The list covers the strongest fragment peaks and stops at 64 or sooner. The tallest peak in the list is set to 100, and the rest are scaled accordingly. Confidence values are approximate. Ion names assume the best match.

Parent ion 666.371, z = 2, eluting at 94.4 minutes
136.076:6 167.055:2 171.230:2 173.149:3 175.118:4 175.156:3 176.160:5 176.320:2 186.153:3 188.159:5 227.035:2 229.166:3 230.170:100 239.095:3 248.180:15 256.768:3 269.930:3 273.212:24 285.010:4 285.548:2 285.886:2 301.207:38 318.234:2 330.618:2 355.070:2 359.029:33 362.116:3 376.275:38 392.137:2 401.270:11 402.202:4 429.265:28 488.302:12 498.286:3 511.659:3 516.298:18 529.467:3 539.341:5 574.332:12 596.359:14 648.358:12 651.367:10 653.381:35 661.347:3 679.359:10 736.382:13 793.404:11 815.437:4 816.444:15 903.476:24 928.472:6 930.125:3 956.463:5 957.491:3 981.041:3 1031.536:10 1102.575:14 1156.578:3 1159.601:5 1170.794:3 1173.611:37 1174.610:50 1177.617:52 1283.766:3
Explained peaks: 376.275 [y1+ +K[TMT6plex]], 539.341 [y2+ +Y], 596.359 [y3+ +G], 653.381 [y4+ +G], 816.444 [y5+ +Y], 903.476 [y6+ +S], 1031.536 [y7+ +Q], 301.207 [b1+ +[TMT6plex]-A], 429.265 [b2+ +Q], 516.298 [b3+ +S], 679.359 [b4+ +Y], 736.382 [b5+ +G], 793.404 [b6+ +G], 956.463 [b7+ +Y], 498.286 [b3-H2O+], 661.347 [b4-H2O+], 273.212 [a1+], 401.270 [a2+], 488.302 [a3+], 651.367 [a4+], 928.472 [a7+], 136.076 [imm. Y], 230.170 [intact tag]
First choice: [TMT6plex]-AQSYGGYK[TMT6plex], 0.99
PTMs: a TMT 6/10/11-plex tag on the N-terminus and a TMT 6/10/11-plex tag on K8
Intensity explained: 57%
Backbone bonds with an ion: 7 of 7
Measured neutral mass: 1330.727 Da
Peptide ends: one end was not made by the enzyme
Residues whose order the peaks leave open: none

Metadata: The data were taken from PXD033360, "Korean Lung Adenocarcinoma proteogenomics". Origin (species): Homo sapiens. Experimental condition: material: lung tissue; clinical group: never-smoker lung adenocarcinoma without EGFR or ALK alteration; extract: tryptic peptides, high-pH reversed-phase fraction, global proteome; fraction: 3. Enzyme: trypsin. Mass spectrometer: Q Exactive. Fragmentation method: HCD.